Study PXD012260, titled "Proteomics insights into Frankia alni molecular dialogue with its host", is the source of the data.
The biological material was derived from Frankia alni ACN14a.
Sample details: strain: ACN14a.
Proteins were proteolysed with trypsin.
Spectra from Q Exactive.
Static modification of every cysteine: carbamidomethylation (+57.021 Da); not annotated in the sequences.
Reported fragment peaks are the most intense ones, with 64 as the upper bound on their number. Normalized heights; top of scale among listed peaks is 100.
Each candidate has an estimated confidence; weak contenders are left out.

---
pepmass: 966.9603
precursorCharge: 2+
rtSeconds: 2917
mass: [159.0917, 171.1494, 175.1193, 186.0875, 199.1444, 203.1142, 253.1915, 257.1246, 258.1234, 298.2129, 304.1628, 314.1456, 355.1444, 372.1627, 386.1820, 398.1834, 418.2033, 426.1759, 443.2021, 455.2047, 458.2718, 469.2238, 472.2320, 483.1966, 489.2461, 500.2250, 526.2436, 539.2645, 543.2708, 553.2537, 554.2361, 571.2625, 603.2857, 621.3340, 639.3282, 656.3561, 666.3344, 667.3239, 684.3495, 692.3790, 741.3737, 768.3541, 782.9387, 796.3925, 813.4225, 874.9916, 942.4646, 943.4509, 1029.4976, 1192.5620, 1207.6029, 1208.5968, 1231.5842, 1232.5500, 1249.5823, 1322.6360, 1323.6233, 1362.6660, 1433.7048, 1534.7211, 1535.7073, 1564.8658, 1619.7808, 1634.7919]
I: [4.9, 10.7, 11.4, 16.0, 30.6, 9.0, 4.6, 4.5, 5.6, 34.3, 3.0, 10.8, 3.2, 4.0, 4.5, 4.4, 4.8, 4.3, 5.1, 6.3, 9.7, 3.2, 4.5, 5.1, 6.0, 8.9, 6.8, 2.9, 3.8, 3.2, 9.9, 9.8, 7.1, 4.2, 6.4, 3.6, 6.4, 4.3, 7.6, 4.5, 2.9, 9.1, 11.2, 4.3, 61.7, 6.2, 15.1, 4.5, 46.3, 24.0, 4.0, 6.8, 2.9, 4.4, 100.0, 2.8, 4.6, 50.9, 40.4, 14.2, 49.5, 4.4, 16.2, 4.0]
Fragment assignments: 1249.5823 = y11, 813.4225 = y7, 1362.6660 = y12, 1029.4976 = y9, 1433.7048 = y13, 1192.5620 = y10, 1619.7808 = y14, 186.0875 = b3, 942.4646 = y8, 175.1193 = y1, 314.1456 = b4, 554.2361 = b6-NH3, 571.2625 = b6, 500.2250 = b5, 684.3495 = b7, 603.2857 = y5, 666.3344 = b7-H2O, 489.2461 = y4, 258.1234 = int. WA, 443.2021 = int. AGQW, 483.1966 = b5-NH3, 159.0917 = immonium W, 418.2033 = y3, 472.2320 = a5, 386.1820 = int. QWA, 257.1246 = int. AGQ, 1232.5500 = y11-NH3, 667.3239 = b7-NH3, 796.3925 = y7-NH3, 543.2708 = a6, 656.3561 = a7, 553.2537 = b6-H2O, 304.1628 = y2, 741.3737 = b8
Suggested sequence: GAGQWALGYSEPLNANER
Confidence in the match: confident, 99%
Other candidates: none
Chemical formula: C84H125N25O28 | Monoisotopic mass: 1931.9126 Da | Precursor error: -3.4 ppm | Intensity explained: 65% | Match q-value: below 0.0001 | Protein's organism: Frankia alni | Stretches of unproven order: G1-G3, P12-L13
Apparently also in the isolation window: VVVVPDDGSEEIAYPVSR, 2+, precursor 965.99. Ions: 199.1444 = b2, 298.2129 = b3, 458.2718 = y4, 621.3340 = y5, 1207.6029 = y11